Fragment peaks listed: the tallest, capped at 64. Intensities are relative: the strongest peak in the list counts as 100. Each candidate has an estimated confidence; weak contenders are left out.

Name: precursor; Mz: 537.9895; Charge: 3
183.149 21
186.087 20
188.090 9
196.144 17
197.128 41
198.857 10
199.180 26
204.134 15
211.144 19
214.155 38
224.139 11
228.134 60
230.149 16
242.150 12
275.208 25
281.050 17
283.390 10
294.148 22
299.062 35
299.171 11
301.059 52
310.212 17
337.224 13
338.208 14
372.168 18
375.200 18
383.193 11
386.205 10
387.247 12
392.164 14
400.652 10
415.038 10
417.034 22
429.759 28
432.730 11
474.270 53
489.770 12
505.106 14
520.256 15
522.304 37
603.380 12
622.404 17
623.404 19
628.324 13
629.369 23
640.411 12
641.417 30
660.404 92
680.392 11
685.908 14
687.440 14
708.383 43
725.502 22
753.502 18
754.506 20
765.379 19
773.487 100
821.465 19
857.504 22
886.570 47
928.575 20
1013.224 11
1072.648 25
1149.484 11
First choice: QIIGQWLLGNTLKK (confident, 99%)
Mods: none
Monoisotopic mass: 1610.9508 Da
Precursor mass error: -2.6 ppm
Intensity explained: 39%
Backbone bonds with an ion: 8 of 13
From protein: Alpha-amylase family protein (CT0304, Q8KFM2)
Protein positions: 1011-1024
Organism: Chlorobaculum tepidum
Observed mass: 1610.947 Da
Assigned peaks:
- 773.49: y7+
- 660.40: y6+
- 886.57: y8+
- 708.38: b6-H2O+
- 214.16: a2+
- 522.30: b5-H2O+
- 1072.65: y9+
- 275.21: y2+
- 629.37: y11++
- 821.47: b7-H2O+
- 372.17: int. GQW
- 685.91: y12++
- 338.21: b3-NH3+
- 337.22: b3-H2O+
- 242.15: b2+
- 603.38: y5+
- 387.25: y7++
- 299.17: int. IGQ
- 224.14: b2-H2O+
- 386.21: int. LGNT

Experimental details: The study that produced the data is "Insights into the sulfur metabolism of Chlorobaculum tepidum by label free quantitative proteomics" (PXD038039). The sample material stems from Chlorobaculum tepidum TLS. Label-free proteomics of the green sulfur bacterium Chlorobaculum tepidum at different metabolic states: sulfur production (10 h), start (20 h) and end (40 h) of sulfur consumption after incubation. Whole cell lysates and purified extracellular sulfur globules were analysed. The sample: material: whole cell lysate; time: 40 hours post incubation. Digestion of the proteins employed trypsin. MS/MS fragmentation: HCD.